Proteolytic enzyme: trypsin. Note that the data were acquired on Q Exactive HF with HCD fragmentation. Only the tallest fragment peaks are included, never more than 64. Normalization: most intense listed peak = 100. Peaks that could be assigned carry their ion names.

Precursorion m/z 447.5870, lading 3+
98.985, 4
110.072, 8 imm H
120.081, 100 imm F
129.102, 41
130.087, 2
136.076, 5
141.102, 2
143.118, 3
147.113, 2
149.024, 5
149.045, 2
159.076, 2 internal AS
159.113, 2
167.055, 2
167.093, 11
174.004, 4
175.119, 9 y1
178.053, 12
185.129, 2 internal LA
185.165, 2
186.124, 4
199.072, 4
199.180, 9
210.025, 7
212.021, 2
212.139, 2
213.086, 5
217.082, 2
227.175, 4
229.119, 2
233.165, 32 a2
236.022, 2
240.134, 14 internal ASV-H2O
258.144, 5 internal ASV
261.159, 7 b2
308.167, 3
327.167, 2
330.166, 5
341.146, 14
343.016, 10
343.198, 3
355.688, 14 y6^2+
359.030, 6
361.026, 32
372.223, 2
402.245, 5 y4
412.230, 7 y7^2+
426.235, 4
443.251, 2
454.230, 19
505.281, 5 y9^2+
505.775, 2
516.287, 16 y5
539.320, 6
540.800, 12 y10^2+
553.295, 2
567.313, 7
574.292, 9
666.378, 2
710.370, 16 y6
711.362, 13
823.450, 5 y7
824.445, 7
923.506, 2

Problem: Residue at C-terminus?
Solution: Arginine (R).

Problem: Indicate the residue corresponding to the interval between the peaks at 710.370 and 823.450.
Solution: The spacing of 113.080 matches leucine or isoleucine (L/I), whose residue mass is 113.084.

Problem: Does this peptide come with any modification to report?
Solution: Yep: carbamidomethylation on H7.

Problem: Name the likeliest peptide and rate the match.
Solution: FLASVLH(+57.02)NGLGR [fairly confident, 90%]

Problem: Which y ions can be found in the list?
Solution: y1, y4, y5, y6, y7, y9 and y10.

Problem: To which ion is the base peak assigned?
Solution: The peak at m/z 120.081 belongs to imm F, i.e. the immonium ion of phenylalanine.

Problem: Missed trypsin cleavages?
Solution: There are none.